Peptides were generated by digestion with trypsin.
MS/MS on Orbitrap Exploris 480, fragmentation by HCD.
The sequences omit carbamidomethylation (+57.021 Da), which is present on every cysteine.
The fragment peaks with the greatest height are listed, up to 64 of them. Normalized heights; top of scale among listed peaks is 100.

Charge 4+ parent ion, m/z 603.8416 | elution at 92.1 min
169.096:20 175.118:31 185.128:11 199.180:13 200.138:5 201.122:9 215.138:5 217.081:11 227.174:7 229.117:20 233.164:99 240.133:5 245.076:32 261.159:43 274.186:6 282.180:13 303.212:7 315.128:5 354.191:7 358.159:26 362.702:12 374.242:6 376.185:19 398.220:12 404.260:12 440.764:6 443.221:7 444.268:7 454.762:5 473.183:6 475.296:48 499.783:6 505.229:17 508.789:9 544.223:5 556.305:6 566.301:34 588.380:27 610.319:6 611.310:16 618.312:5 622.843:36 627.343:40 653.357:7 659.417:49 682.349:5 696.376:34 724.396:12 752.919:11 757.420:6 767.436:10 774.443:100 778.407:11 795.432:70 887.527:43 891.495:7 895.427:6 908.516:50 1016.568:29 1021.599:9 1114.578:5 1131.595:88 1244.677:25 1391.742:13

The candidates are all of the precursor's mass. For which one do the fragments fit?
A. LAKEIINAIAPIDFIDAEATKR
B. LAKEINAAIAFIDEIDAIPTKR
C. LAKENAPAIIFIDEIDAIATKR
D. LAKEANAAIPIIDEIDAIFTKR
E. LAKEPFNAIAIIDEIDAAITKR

C.

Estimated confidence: firm
Fragment annotation: 175.118 [y1+], 303.212 [y2+], 404.260 [y3+], 475.296 [y4+], 588.380 [y5+], 659.417 [y6+], 774.443 [y7+], 887.527 [y8+], 444.268 [y8++], 1016.568 [y9+], 508.789 [y9++], 1131.595 [y10+], 566.301 [y10++], 1244.677 [y11+], 622.843 [y11++], 1391.742 [y12+], 696.376 [y12++], 752.919 [y13++], 185.128 [b2+], 556.305 [b5+], 627.343 [b6+], 724.396 [b7+], 362.702 [b7++], 795.432 [b8+], 398.220 [b8++], 908.516 [b9+], 454.762 [b9++], 1021.599 [b10+], 757.420 [y7-NH3+], 499.783 [y9-H2O++], 1114.578 [y10-NH3+], 610.319 [b6-NH3+], 354.191 [b7-NH3++], 778.407 [b8-NH3+], 891.495 [b9-NH3+], 767.436 [a8+], 169.096 [int(AP)], 199.180 [int(II-CO)], 200.138 [int(AK)], 201.122 [int(ID-CO)], 217.081 [int(DE-CO)], 227.174 [int(II)], 229.117 [int(ID)], 233.164 [int(IF-CO)], 240.133 [int(APA)], 245.076 [int(DE)], 261.159 [int(IF)], 282.180 [int(PAI)], 315.128 [int(ENA)], 358.159 [int(IDE)], 374.242 [int(IIF)], 376.185 [int(FID)], 443.221 [int(AKEN)], 473.183 [int(DEID)], 505.229 [int(FIDE)]